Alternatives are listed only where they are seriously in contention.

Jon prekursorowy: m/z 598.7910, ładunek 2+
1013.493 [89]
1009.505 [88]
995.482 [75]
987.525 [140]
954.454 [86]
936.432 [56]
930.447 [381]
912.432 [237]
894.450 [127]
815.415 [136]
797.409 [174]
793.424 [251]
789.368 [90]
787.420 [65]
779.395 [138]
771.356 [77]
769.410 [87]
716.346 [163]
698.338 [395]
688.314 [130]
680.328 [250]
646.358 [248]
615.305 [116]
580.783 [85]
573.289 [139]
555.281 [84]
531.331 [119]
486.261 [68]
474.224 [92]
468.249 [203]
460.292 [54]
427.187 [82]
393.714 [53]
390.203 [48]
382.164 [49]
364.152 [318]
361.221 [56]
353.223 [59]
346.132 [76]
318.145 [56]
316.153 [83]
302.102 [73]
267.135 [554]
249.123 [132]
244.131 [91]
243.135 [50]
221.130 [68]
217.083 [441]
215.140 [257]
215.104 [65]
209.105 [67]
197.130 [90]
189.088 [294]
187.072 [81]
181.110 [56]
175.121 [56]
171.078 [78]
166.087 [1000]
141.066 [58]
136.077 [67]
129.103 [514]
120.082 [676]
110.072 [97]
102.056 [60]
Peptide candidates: {"ELKDETVDTF": 0.99}
Elemental formula: C52H81N11O21
Theoretical neutral mass: 1195.5608 Da
Mass error: +5.5 ppm
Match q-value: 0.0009
Protein: CO-methylating acetyl-CoA synthase (cdhC, A0A6N7IV95)
Residues: 492-501
Precursor neutral mass: 1195.567 Da
Termini: one end was not made by the enzyme
Identified fragments: a1 = 102.056; immonium F = 120.082; y1 = 166.087; int DT-CO = 189.088; int VD = 215.104; a2 = 215.140; int DT = 217.083; b2 = 243.135; int KD = 244.131; y2-H2O = 249.123; y2 = 267.135; int TVD = 316.153; b3-H2O = 353.223; y3-H2O = 364.152; y3 = 382.164; b4-H2O = 468.249; int KDET = 474.224; b4 = 486.261; b5 = 615.305; b6-H2O = 698.338; b6 = 716.346; a7 = 787.420; b7-H2O = 797.409; b7 = 815.415; b8-H2O = 912.432; b8 = 930.447; y8-H2O = 936.432; y8 = 954.454; b9-H2O = 1013.493

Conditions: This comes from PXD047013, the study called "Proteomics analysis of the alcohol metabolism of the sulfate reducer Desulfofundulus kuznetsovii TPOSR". Organism(s): Desulfofundulus sp. TPOSR. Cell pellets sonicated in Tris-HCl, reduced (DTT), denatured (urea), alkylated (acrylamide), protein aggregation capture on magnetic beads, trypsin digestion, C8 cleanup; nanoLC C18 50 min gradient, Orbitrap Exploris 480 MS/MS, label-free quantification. The sample: strain: TPOSR (DSM 110707); genome: GCF_011393055.1; material: cells; treatment: methanol (20 mM) as electron donor; time: mid-exponential phase. Protease: trypsin. These are HCD spectra acquired on Orbitrap Exploris 480.